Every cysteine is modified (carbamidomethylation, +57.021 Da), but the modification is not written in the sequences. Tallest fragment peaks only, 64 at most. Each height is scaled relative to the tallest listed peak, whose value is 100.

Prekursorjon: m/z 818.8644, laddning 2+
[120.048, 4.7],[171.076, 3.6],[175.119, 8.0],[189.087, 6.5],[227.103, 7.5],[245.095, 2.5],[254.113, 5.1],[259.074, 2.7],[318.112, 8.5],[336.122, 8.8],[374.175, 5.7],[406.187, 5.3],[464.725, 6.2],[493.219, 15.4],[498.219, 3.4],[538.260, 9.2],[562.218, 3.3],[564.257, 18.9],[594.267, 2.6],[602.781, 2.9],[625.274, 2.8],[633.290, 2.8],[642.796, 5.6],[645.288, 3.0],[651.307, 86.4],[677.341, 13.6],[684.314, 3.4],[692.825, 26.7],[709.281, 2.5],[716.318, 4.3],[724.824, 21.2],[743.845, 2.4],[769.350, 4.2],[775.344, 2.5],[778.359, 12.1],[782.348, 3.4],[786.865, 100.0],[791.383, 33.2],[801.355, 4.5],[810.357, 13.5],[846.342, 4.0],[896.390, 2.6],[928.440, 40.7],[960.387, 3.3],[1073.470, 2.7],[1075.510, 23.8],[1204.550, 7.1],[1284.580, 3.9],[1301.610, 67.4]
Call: STM(ox)PEFHNLASACR 99%
PTMs: oxidation on M3; Elemental formula: C67H105N21O23S2; Error: +0.5 ppm; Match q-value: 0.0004
What each peak is: 171.076 b2-18; 175.119 y1; 189.087 b2; 227.103 PE internal; 245.095 M(ox)P internal; 318.112 b3-18; 336.122 b3; 406.187 y3; 464.725 y8(2+); 493.219 y4; 498.219 b5-64; 538.260 y9(2+); 562.218 b5; 564.257 y5; 594.267 y10-17(2+); 602.781 y10(2+); 625.274 PEFHN internal; 645.288 b6-64; 651.307 y11(2+); 677.341 y6; 692.825 y12-64(2+); 709.281 b6; 716.318 y12-17(2+); 724.824 y12(2+); 775.344 y13(2+); 782.348 b7-64; 786.865 precursor-64(2+); 791.383 y7; 810.357 precursor-17(2+); 846.342 b7; 896.390 b8-64; 928.440 y8; 960.387 b8; 1073.470 b9; 1075.510 y9; 1204.550 y10; 1301.610 y11

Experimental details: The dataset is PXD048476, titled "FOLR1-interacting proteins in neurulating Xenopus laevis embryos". Organism of origin: Xenopus laevis. Stage 16 embryo lysates; FOLR1 immunoprecipitation with cross-linked protein G beads; short SDS-PAGE run; in-gel trypsin digestion; nanoLC C18 separation on Q Exactive Plus; top 15 HCD data-dependent acquisition; X! Tandem search. The digestion used trypsin.